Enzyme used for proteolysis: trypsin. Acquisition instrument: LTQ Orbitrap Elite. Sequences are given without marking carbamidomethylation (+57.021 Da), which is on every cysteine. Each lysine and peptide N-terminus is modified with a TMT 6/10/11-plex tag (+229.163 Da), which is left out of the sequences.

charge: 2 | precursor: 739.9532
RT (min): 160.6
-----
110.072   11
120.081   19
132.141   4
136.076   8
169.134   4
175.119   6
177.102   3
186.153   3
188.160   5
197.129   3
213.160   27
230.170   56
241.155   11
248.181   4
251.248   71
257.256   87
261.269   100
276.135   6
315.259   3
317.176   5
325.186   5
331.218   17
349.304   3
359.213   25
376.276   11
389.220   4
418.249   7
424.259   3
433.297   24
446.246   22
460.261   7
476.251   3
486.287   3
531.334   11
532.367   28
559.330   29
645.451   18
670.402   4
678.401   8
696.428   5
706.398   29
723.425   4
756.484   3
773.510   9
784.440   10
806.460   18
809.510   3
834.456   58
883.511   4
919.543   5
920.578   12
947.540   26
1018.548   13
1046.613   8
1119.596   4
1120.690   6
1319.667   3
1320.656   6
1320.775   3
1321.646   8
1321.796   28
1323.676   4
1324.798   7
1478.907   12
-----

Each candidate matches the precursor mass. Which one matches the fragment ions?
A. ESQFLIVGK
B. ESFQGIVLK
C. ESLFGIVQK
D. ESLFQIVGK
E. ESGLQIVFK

ESLFQIVGK, option D. Totals of matched b and y ions: 10 for A, 4 for B, 8 for C, 14 for D and 4 for E.

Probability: 99%
Explained peaks: y1 = 376.276, y2 = 433.297, y3 = 532.367, y4 = 645.451, y5 = 773.510, y6 = 920.578, y8 = 1120.690, b1 = 359.213, b2 = 446.246, b3 = 559.330, b4 = 706.398, b5 = 834.456, b6 = 947.540, b7 = 1046.613, y5-NH3 = 756.484, a1 = 331.218, a2 = 418.249, a3 = 531.334, a4 = 678.401, a5 = 806.460, a6 = 919.543, precursor = 1478.907, int LFQ = 389.220, int SLFQ = 476.251, immonium F = 120.081, whole tag = 230.170
Another precursor seems to contribute: ETPINVFSWR/2 at m/z 739.40, with y1 = 175.119, b2 = 460.261, b4 = 670.402, b5 = 784.440, b6 = 883.511, y8 = 1018.548, y9 = 1119.596